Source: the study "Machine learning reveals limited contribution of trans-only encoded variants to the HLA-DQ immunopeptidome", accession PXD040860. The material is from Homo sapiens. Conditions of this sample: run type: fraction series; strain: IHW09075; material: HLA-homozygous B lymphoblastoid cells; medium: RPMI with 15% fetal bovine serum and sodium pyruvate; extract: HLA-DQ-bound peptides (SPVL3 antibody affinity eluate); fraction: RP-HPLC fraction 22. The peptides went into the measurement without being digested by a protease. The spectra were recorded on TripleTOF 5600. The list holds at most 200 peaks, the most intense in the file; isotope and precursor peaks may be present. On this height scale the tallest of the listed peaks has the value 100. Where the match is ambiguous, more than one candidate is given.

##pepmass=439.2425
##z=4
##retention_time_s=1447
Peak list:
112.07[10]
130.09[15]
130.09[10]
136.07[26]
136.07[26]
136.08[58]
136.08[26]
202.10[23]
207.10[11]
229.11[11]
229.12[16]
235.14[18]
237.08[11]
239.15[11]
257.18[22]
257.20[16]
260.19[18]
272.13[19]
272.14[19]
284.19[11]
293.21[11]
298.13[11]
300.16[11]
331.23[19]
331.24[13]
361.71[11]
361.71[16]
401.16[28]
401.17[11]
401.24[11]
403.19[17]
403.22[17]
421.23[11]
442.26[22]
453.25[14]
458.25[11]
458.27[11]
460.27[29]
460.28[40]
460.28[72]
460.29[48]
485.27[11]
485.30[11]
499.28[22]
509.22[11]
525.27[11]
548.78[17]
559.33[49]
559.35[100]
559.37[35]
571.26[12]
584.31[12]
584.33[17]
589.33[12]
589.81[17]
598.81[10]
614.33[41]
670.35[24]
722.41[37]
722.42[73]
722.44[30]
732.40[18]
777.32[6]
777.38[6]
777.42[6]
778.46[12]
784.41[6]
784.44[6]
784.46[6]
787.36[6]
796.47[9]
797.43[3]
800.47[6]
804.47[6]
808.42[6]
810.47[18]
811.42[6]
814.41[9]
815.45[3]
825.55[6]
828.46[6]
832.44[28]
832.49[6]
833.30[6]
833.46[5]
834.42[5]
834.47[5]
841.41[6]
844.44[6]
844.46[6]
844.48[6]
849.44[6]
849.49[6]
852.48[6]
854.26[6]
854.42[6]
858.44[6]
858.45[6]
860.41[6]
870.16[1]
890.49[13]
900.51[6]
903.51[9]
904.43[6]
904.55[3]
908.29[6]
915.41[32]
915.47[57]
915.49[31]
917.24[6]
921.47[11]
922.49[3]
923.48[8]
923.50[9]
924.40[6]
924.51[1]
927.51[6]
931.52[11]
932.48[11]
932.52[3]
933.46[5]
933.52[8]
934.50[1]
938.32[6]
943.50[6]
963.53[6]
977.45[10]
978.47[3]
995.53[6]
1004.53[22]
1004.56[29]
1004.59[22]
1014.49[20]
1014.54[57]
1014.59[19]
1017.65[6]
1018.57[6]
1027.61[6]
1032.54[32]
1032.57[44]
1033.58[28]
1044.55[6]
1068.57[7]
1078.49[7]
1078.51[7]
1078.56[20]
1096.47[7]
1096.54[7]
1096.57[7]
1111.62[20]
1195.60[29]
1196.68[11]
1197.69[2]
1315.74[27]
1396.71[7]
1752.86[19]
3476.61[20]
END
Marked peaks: 260.19: y2, 331.23: y3, 460.28: y4, 559.35: y5, 722.41: y6, 361.71: y6^2+, 272.14: b2, 499.28: b4, 614.33: b5, 832.44: b7, 933.46: b8, 1032.54: b9, 1195.60: b10, 130.09: y1-NH3, 442.26: y4-H2O, 804.47: y7-NH3, 453.25: y8-NH3^2+, 811.42: y14-NH3^2+, 814.41: b7-H2O, 915.47: b8-H2O, 458.25: b8-H2O^2+, 1014.54: b9-H2O, 589.81: b10-NH3^2+, 1004.56: a9, 136.08: Y immonium
Candidate: DRVKDFATVYVEAIK
Confidence: near certain, 99%
Calculated monoisotopic mass: 1752.9410 Da; Mass error: -0.1 ppm; Explained intensity: 29%; Backbone bonds with an ion: 10 of 14; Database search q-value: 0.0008; Source protein: Apolipoprotein A-I (APOA1, P15497); Protein positions: 32-46; Species: Bos taurus; Precursor neutral mass: 1752.941 Da